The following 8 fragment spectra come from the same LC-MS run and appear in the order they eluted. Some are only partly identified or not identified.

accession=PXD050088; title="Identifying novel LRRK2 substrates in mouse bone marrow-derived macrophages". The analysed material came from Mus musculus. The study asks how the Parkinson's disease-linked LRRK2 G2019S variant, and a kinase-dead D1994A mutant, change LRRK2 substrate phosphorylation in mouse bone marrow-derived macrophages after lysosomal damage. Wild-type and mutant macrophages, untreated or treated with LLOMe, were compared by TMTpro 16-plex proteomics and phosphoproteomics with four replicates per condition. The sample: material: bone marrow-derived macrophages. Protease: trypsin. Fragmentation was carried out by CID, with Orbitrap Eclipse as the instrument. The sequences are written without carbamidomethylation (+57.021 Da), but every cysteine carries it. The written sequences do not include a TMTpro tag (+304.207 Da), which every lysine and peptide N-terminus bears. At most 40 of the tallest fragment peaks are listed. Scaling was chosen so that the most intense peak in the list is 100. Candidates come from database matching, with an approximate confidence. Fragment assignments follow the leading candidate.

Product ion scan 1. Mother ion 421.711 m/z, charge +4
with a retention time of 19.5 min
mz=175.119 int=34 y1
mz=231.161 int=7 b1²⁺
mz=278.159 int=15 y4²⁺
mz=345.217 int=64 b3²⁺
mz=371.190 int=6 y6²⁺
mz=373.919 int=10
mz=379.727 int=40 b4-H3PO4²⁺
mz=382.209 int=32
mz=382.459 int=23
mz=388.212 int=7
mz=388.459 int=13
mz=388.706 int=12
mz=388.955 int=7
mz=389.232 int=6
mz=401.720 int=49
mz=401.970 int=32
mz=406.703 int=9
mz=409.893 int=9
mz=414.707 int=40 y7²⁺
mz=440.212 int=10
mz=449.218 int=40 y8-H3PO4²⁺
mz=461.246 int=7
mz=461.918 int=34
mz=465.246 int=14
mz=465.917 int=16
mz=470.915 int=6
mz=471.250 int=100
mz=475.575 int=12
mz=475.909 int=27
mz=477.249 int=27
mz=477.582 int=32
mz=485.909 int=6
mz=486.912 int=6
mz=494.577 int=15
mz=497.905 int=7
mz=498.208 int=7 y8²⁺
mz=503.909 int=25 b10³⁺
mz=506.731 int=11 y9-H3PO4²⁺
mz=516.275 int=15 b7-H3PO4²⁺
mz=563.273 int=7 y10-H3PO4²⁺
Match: RLDS[+79.9663]SGERSHR
Probability: 0.90
Lower-ranked matches: RLDSS[+79.9663]GERSHR, 0.05
Modifications: phosphorylation on S4

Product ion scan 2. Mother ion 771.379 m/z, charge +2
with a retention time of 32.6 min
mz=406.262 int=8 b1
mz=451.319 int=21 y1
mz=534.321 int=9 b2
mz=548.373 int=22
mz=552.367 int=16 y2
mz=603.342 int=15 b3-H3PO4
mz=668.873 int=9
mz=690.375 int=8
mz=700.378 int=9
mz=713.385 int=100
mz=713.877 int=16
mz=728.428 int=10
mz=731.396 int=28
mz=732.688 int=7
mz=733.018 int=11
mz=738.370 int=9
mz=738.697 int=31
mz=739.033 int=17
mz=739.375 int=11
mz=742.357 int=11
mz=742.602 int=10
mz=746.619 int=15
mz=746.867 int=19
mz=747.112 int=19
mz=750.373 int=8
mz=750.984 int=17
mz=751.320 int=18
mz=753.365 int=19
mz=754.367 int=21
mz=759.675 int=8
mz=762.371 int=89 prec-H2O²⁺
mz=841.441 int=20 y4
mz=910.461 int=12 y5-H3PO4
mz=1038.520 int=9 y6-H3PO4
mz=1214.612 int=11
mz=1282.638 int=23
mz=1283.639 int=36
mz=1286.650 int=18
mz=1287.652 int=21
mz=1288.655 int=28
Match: TQS[+79.9663]CETK
Probability: 0.99
Lower-ranked matches: nothing close
Modifications: phosphorylation on S3

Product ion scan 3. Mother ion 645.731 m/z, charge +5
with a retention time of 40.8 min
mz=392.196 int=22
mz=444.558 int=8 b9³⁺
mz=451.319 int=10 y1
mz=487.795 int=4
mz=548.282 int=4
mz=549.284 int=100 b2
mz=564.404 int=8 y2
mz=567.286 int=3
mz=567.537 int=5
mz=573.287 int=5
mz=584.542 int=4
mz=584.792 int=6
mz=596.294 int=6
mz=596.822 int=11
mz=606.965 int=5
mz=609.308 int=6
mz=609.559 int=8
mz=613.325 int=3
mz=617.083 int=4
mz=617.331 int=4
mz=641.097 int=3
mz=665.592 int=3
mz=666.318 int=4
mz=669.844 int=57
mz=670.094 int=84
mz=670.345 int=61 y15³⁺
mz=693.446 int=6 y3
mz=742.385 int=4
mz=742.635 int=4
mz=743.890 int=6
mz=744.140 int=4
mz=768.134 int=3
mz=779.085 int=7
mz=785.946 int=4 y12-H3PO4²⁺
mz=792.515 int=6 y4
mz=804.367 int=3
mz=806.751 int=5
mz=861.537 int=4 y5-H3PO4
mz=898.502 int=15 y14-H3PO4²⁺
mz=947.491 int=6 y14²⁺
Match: EDSRPGNRDPQPAAQARDS[+79.9663]VELK
Probability: 0.90
Lower-ranked matches: nothing close
Modifications: phosphorylation on S19

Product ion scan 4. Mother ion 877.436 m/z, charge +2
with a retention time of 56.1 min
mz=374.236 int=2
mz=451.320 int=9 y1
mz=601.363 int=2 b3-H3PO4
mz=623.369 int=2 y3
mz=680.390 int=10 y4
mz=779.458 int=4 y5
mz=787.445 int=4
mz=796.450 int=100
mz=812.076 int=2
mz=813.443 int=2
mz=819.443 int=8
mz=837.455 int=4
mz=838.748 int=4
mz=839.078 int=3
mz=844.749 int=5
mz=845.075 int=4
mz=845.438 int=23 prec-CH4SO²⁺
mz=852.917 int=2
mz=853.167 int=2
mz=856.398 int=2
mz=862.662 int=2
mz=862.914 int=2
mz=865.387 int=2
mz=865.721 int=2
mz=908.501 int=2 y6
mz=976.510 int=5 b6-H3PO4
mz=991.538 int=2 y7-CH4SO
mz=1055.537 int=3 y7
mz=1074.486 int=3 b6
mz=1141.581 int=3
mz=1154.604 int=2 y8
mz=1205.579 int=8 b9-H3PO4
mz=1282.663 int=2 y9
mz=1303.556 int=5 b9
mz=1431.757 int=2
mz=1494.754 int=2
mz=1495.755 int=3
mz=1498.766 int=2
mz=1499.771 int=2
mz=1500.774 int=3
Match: S[+79.9663]QVM[+15.9949]EVGGDK
Probability: 0.99
Lower-ranked matches: nothing close
Modifications: phosphorylation on S1 and oxidation on M4

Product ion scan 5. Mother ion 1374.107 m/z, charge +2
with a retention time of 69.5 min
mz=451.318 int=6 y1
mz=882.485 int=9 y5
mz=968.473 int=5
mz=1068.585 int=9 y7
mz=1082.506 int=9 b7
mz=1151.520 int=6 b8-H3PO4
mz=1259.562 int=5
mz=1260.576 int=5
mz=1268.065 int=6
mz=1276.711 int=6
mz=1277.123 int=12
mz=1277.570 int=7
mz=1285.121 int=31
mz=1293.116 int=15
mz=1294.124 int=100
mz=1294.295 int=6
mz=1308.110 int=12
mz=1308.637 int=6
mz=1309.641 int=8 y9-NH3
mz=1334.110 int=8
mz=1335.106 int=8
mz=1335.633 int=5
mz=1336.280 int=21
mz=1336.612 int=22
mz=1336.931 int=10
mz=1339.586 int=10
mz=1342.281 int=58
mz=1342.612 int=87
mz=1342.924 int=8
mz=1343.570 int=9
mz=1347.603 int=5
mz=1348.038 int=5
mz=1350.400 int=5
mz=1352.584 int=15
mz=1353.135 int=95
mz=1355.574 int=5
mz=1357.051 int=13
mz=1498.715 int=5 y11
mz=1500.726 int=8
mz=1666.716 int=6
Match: M[+15.9949]LAESDDS[+79.9663]GDEESVSQTDK
Probability: 0.75
Lower-ranked matches: M[+15.9949]LAES[+79.9663]DDSGDEESVSQTDK, 0.10

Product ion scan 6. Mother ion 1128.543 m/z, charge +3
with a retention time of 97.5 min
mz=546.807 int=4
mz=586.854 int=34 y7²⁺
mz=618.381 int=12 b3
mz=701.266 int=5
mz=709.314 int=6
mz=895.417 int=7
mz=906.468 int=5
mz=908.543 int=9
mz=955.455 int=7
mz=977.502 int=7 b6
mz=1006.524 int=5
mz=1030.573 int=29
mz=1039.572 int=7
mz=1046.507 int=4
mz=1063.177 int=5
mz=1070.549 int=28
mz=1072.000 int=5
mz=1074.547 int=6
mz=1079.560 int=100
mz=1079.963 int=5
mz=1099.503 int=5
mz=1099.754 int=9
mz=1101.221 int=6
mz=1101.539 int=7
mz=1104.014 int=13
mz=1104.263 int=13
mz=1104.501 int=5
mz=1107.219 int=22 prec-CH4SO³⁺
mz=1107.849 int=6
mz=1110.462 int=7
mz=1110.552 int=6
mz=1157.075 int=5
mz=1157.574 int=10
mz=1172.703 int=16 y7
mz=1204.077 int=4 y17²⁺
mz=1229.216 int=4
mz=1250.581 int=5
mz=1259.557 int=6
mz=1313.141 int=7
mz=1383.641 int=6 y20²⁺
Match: EALPM[+15.9949]DTEVYES[+79.9663]PYADPEEIRPK
Probability: 0.30
Lower-ranked matches: EALPM[+15.9949]DTEVYESPY[+79.9663]ADPEEIRPK, 0.15; EALPM[+15.9949]DTEVY[+79.9663]ESPYADPEEIRPK, 0.10; EALPM[+15.9949]DT[+79.9663]EVYESPYADPEEIRPK, 0.05

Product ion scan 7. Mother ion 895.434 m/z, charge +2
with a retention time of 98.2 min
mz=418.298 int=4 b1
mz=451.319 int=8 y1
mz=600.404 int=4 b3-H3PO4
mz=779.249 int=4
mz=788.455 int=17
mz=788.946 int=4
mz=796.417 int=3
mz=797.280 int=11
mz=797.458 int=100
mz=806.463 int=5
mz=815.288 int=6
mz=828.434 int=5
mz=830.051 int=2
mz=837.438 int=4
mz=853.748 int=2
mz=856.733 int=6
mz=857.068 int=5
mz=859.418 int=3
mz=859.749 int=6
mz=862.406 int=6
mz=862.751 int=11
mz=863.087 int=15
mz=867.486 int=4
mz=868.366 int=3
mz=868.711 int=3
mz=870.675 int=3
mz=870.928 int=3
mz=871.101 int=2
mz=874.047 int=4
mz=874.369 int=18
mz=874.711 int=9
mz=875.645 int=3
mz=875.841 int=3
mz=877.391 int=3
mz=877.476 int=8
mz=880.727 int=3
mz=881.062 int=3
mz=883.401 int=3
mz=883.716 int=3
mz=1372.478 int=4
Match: LLS[+79.9663]GNES[+79.9663]SSK
Probability: 0.30
Lower-ranked matches: LLS[+79.9663]GNESSS[+79.9663]K, 0.25; LLS[+79.9663]GNESS[+79.9663]SK, 0.20; LLSGNES[+79.9663]S[+79.9663]SK, 0.05

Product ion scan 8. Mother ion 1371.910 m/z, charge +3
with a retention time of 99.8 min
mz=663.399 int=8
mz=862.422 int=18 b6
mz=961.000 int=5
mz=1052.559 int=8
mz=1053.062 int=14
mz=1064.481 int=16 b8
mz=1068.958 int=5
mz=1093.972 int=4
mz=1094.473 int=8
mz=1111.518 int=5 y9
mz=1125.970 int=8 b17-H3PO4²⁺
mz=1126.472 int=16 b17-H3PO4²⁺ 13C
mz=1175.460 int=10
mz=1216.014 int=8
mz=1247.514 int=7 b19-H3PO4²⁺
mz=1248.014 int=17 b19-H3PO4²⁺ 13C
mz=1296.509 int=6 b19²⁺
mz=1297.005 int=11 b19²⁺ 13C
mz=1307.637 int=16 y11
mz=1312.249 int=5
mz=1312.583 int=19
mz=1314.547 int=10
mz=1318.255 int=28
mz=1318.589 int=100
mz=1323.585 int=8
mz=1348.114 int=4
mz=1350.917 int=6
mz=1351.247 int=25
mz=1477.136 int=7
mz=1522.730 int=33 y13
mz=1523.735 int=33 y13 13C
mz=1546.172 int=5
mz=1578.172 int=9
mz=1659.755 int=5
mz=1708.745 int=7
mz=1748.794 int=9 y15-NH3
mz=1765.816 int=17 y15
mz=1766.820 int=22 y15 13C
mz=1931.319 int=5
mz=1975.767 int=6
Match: NSPSGDSDCYM[+15.9949]NYRS[+79.9663]VDQDSQPVYCNLESLGR
Probability: 0.55
Lower-ranked matches: nothing close